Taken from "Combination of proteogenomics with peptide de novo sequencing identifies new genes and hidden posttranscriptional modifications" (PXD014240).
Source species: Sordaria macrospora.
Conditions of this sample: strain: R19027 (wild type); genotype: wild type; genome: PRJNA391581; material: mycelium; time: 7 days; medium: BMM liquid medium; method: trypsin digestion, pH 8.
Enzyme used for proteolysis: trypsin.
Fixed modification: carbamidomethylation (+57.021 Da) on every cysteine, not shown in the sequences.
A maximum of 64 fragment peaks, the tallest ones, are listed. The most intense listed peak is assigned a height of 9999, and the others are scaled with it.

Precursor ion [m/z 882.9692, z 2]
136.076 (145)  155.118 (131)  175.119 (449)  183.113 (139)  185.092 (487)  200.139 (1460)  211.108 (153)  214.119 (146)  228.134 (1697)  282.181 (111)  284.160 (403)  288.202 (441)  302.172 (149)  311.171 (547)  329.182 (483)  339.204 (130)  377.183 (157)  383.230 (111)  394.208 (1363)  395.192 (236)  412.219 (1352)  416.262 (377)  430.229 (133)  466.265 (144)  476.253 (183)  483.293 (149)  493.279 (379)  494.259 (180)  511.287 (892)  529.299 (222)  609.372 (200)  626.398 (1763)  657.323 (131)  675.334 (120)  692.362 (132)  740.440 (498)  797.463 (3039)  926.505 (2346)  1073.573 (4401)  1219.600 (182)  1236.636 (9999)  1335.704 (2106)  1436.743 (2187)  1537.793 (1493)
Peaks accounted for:
ion	m/z
y1+	175.119
y2+	288.202
y3+	416.262
y5+	626.398
y6+	740.440
y7+	797.463
y8+	926.505
y9+	1073.573
y10+	1236.636
y11+	1335.704
y12+	1436.743
y13+	1537.793
b2+	228.134
b3+	329.182
b4+	430.229
b5+	529.299
b6+	692.362
y5-NH3+	609.372
y10-NH3+	1219.600
b2-NH3+	211.108
b3-H2O+	311.171
b4-H2O+	412.219
b5-H2O+	511.287
b6-NH3+	675.334
a2+	200.139
TTV-H2O internal	284.160
TTV internal	302.172
PLQ internal	339.204
imm. Y	136.076
Assignment: NLTTVYFEGNPLQLR
P(correct): 0.99
Mass error: +1.8 ppm; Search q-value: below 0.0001